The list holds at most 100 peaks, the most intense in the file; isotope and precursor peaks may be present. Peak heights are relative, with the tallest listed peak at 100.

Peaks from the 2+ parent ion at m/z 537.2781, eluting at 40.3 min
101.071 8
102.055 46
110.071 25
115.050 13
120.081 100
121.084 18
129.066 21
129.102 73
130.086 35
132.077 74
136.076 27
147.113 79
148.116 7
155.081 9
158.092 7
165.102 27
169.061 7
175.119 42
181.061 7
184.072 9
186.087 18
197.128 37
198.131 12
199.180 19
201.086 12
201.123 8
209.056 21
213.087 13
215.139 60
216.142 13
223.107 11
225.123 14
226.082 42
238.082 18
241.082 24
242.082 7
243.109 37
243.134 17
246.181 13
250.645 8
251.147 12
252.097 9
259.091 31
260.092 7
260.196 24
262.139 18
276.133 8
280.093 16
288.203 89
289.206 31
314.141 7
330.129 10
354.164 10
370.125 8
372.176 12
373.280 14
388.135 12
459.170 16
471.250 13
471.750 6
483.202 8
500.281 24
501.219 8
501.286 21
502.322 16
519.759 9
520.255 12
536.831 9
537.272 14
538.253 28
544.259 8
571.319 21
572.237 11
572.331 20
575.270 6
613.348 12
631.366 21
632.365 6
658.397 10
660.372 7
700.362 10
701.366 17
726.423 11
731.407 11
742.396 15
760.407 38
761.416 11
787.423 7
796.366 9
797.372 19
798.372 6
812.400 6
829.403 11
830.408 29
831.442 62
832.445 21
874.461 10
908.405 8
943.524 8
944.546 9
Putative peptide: NQAEEELIK 99%
Molecular formula: C45H76N12O18
Monoisotopic mass: 1072.5401 Da
Precursor mass error: +1.5 ppm
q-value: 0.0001
From protein: Myc box-dependent-interacting protein 1 (BIN1, O00499)
Residues whose order the peaks leave open: N1-Q2
Fragment assignments: 147.11 = y1 | 260.20 = y2 | 373.28 = y3 | 502.32 = y4 | 631.37 = y5 | 760.41 = y6 | 831.44 = y7 | 243.11 = b2 | 129.10 = y1-H2O | 130.09 = y1-NH3 | 742.40 = y6-H2O | 471.25 = y8-H2O++ | 226.08 = b2-NH3 | 537.27 = prec++ | 330.13 = int. AEE | 354.16 = int. EEL-H2O | 370.13 = int. EEE-H2O | 372.18 = int. EEL | 388.14 = int. EEE | 459.17 = int. AEEE | 501.22 = int. EEEL | 101.07 = imm. Q | 102.06 = imm. E | 148.12 = y1 iso1 | 471.75 = y8-H2O++ iso1 | 632.37 = y5 iso1 | 761.42 = y6 iso1 | 832.45 = y7 iso1

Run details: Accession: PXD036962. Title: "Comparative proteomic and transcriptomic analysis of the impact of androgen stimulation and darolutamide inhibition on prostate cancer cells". Sample organism: Homo sapiens. The peptides result from digestion with trypsin. Spectra from Q Exactive Plus, fragmentation method HCD.